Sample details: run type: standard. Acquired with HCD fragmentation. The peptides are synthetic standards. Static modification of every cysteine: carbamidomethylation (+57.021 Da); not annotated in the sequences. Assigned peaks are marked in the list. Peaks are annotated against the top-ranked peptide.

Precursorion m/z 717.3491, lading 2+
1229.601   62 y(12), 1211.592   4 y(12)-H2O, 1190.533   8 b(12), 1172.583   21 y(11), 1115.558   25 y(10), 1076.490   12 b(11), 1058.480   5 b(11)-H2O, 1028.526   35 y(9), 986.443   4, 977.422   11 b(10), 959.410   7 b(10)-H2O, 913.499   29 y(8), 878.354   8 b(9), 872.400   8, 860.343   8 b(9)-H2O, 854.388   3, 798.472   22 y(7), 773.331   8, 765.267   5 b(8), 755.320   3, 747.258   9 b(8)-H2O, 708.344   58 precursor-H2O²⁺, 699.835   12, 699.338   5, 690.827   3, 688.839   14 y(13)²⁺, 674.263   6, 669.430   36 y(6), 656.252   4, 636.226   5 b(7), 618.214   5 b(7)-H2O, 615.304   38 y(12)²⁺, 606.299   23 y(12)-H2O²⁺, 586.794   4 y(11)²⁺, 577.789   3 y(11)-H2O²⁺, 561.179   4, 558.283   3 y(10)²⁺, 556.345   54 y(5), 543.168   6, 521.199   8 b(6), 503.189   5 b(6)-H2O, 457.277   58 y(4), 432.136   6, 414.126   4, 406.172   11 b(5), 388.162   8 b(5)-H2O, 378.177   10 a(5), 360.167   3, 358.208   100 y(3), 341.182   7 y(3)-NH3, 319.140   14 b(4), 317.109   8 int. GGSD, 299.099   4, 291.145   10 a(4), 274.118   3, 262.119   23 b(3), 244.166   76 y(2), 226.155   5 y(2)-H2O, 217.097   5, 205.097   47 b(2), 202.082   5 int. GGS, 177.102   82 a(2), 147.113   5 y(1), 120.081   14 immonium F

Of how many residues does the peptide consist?
It contains 14 residues.

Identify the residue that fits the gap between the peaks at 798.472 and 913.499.
Gap: 115.027 | Match: aspartate (D) | Residue mass: 115.027

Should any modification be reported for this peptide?
No modification to report.

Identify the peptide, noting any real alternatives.
GFGGSDDELVVNPK
Reliability: 99%
Other candidates: -

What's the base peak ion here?
The peak at m/z 358.208 comes from y(3), that is, the last 3 residues (NPK), charge 1+.

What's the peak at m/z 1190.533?
m/z 1190.533 corresponds to b(12), i.e. the first 12 residues (GFGGSDDELVVN), charge 1+.